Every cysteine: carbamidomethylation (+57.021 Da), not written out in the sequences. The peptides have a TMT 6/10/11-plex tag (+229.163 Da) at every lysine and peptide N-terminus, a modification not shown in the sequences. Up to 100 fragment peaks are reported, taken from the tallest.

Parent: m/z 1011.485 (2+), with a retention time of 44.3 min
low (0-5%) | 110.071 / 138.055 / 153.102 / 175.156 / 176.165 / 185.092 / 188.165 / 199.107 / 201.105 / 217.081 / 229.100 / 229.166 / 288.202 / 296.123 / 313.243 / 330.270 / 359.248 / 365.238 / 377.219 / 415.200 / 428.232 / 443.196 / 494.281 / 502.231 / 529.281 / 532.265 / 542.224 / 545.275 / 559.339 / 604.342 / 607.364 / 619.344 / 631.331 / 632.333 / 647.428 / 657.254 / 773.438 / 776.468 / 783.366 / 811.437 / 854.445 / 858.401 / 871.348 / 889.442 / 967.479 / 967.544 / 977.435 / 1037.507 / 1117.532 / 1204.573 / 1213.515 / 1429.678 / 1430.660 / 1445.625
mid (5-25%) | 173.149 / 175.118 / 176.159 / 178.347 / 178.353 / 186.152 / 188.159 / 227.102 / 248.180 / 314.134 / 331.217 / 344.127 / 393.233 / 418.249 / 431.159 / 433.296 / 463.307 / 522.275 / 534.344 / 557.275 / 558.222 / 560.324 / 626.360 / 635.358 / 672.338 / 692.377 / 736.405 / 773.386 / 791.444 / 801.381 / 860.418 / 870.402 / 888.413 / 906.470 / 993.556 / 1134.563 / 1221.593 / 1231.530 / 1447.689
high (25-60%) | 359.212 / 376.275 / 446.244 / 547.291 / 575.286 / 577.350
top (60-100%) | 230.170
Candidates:
  ESEPESPMDVDNSK (prob. 99%)
Chemical formula: C78[13C]8H138N18[15N]2O33S | Theoretical neutral mass: 2020.9665 Da | Intensity explained: 74% | Bonds covered: 13 of 13 | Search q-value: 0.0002 | Residues whose order the peaks leave open: none
Annotation: 185.092 [internal SP], 199.107 [internal EP-CO], 201.105 [internal PM-CO], 217.081 [internal SE], 227.102 [internal EP], 229.100 [internal PM], 230.170 [intact tag], 296.123 [internal SEP-H2O], 314.134 [internal SEP], 331.217 [a1], 344.127 [internal PMD], 359.212 [b1], 359.248 [y1-NH3], 376.275 [y1], 418.249 [a2], 428.232 [b2-H2O], 431.159 [internal SPMD], 443.196 [internal PMDV], 446.244 [b2], 463.307 [y2], 542.224 [internal PESPM], 547.291 [a3], 557.275 [b3-H2O], 558.222 [internal PMDVD], 559.339 [y3-H2O], 560.324 [y3-NH3], 575.286 [b3], 577.350 [y3], 657.254 [internal PESPMD], 672.338 [b4], 692.377 [y4], 773.386 [a5], 773.438 [y5-H2O], 783.366 [b5-H2O], 791.444 [y5], 801.381 [b5], 860.418 [a6], 870.402 [b6-H2O], 888.413 [b6], 889.442 [y6-NH3], 906.470 [y6], 1037.507 [y7], 1117.532 [y8-NH3], 1134.563 [y8], 1204.573 [y9-NH3], 1213.515 [b9-H2O], 1221.593 [y9], 1231.530 [b9], 1429.678 [y11-H2O], 1430.660 [y11-NH3], 1445.625 [b11], 1447.689 [y11]

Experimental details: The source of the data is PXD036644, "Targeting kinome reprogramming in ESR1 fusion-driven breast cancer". Organisms in this study: Homo sapiens and Mus musculus. Conditions of this sample: material: patient-derived xenograft tumor; clinical group: ER-positive breast cancer; fraction: 04. Peptides were produced with trypsin as the protease. Instrument = LTQ Orbitrap; fragmentation = HCD.